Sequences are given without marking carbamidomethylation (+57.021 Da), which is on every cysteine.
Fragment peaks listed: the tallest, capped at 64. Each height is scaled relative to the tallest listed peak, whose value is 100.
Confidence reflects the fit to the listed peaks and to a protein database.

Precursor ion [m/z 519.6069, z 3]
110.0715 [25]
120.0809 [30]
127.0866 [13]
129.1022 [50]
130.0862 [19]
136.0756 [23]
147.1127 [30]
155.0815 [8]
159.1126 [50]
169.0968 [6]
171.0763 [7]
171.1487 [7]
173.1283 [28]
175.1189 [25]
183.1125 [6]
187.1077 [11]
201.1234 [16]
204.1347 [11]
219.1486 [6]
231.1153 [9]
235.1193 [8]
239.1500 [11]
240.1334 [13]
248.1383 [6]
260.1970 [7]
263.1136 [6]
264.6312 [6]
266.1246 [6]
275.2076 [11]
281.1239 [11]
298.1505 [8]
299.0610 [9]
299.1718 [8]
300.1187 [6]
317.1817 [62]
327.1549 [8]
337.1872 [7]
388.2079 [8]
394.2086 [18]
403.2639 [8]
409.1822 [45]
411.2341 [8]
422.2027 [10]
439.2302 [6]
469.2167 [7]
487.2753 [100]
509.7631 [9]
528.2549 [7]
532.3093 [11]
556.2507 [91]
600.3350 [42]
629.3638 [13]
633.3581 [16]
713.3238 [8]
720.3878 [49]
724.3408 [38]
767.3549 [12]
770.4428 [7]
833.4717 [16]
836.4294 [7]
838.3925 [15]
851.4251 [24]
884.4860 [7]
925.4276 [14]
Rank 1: [Acetyl]-THQFPALSTEQKK (almost certain, 99%)
Mods: acetylation on the N-terminus
Elemental formula: C69H109N19O22
Error: -0.4 ppm
Intensity explained: 51%
From protein: Fructose-bisphosphate aldolase B (aldob, Q8JH71)
Location: 2-14
Protein's organism: Danio rerio
Observed mass: 1555.799 Da
Stretches of unproven order: T1-H2
What each peak is: 147.1127 [y1+] | 275.2076 [y2+] | 403.2639 [y3+] | 532.3093 [y4+] | 633.3581 [y5+] | 317.1817 [y5++] | 720.3878 [y6+] | 833.4717 [y7+] | 281.1239 [b2+] | 409.1822 [b3+] | 556.2507 [b4+] | 327.1549 [b5++] | 724.3408 [b6+] | 129.1022 [y1-H2O+] | 130.0862 [y1-NH3+] | 263.1136 [b2-H2O+] | 528.2549 [a4+] | 169.0968 [int. PA] | 173.1283 [int. LS-CO] | 183.1125 [int. LS-H2O] | 201.1234 [int. LS] | 266.1246 [int. HQ] | 110.0715 [imm H] | 120.0809 [imm F]

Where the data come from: The sample was sourced from Danio rerio. The sample: material: whole brain homogenate. The digestion used trypsin. Tandem mass spectra were obtained on Q Exactive.